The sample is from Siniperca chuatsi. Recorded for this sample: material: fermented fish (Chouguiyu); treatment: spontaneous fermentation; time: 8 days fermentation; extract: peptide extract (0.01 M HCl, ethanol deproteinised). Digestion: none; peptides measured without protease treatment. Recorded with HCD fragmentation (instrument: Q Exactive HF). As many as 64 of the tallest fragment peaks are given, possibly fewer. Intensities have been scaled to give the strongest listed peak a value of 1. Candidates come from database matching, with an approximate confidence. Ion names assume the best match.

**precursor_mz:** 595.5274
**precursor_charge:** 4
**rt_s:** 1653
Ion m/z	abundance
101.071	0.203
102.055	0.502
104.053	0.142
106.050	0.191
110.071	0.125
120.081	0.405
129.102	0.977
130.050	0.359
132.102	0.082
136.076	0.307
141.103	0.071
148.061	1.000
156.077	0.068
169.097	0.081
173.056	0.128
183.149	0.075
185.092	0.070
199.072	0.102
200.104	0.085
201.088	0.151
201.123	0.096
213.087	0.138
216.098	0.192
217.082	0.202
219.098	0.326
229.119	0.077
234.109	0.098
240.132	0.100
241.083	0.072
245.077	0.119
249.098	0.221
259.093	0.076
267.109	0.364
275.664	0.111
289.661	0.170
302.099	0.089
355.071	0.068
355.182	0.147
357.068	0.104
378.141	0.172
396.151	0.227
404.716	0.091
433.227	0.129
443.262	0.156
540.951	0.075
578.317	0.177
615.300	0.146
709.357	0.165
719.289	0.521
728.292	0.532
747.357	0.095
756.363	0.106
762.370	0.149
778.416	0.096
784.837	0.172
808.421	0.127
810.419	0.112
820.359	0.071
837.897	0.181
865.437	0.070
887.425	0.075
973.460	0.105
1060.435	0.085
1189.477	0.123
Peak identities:
106.050  y1 +S
234.109  y2 +Q
578.317  b5
289.661  b5²⁺
709.357  b6 +M
355.182  b6²⁺
808.421  b7 +V
404.716  b7²⁺
433.227  b8²⁺ +G
756.363  b14²⁺
837.897  b15²⁺ +Y
887.425  b16²⁺ +V
973.460  b18²⁺ +GD
216.098  y2-H2O
217.082  y2-NH3
747.357  b14-H2O²⁺
302.099  GDE internal
101.071  imm. Q
102.055  imm. E
104.053  imm. M
110.071  imm. H
136.076  imm. Y
Proposed peptide: RHQGVMVGMGQKDSYVGDEAQS - 99%
Modified residues: none; Formula: C97H155N31O35S2; Monoisotopic mass: 2378.0743 Da; Precursor error: +2.6 ppm; Matched intensity: 31%; Bonds covered: 10 of 21; Measured neutral mass: 2378.080 Da; Stretches of unproven order: R1-V5, M9-S14, G17-D18, E19-A20